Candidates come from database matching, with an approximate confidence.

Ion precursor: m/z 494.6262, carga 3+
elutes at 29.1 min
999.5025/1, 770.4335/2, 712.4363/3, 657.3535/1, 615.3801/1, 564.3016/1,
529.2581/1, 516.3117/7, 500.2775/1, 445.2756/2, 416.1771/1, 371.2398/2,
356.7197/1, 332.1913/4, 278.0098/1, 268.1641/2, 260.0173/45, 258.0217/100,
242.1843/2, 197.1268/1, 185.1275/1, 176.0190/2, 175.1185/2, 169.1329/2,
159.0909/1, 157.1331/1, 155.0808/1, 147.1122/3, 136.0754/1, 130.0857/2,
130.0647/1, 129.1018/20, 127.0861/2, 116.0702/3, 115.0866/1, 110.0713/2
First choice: IKIKDGDPVALGQK
Confidence: 0.90
Formula: C66H116N18O20
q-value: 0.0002
Species: Nitrospira moscoviensis
Identified fragments:
m/z 147.1122: y1
m/z 332.1913: y3
m/z 445.2756: y4
m/z 516.3117: y5
m/z 615.3801: y6
m/z 712.4363: y7
m/z 356.7197: y7 2+
m/z 999.5025: y10
m/z 564.3016: y11 2+
m/z 242.1843: b2
m/z 770.4335: b7
m/z 129.1018: y1-H2O
m/z 130.0857: y1-NH3
m/z 169.1329: b3-H2O 2+

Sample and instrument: Biological source: Nitrospira moscoviensis. Soluble proteins: bead/sonication lysis, TCA precipitation, urea, DTT/IAM, trypsin, high pH RP fractionation (8 fractions). Membranes: French press, ultracentrifugation, DDM solubilisation, LysC/trypsin/chymotrypsin digests, Oasis HLB. Nano-LC DDA on Q Exactive Plus, duplicate injections. Digestion protease: trypsin.